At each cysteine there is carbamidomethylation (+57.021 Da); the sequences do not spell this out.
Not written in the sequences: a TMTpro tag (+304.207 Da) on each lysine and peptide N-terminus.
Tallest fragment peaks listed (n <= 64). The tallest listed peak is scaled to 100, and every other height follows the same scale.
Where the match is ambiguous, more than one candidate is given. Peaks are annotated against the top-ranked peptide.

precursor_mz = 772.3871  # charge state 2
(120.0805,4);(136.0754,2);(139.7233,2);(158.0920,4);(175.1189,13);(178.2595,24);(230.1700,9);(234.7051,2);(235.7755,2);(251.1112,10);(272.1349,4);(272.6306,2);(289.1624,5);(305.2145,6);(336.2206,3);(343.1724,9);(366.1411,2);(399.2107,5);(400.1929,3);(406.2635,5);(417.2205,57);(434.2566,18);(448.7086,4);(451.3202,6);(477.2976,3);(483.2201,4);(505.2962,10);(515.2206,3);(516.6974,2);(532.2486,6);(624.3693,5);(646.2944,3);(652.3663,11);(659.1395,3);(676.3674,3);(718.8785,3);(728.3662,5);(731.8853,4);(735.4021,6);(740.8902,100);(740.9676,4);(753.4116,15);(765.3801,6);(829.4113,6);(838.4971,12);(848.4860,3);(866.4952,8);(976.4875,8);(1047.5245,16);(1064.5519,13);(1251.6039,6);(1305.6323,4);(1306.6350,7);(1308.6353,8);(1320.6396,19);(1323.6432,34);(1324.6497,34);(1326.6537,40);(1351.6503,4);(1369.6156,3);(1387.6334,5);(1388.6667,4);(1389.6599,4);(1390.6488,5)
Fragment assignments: 120.0805 -> imm. F | 158.0920 -> y1-NH3 | 175.1189 -> y1 | 272.1349 -> y2-NH3 | 289.1624 -> y2 | 305.2145 -> cleaved tag | 399.2107 -> y3-H2O | 400.1929 -> y3-NH3 | 406.2635 -> a1 | 417.2205 -> y3 | 434.2566 -> b1 | 477.2976 -> a2 | 505.2962 -> b2 | 515.2206 -> y4-NH3 | 532.2486 -> y4 | 624.3693 -> a3 | 652.3663 -> b3
Peptide matches:
1) EAFSCIDQNR (fairly high)
Monoisotopic mass: 1542.7421 Da
Error: +11.3 ppm
Matched intensity: 25%
Backbone bonds with an ion: 7 of 9
Order not fixed by the main ion series: S4-I6

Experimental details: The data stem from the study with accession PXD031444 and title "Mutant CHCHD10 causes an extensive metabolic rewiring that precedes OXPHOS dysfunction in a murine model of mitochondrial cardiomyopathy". The sample is from Mus musculus. Conditions of this sample: material: heart. The peptides come from proteins digested with trypsin. The instrument in this experiment was Orbitrap Fusion Lumos; ions were fragmented by HCD.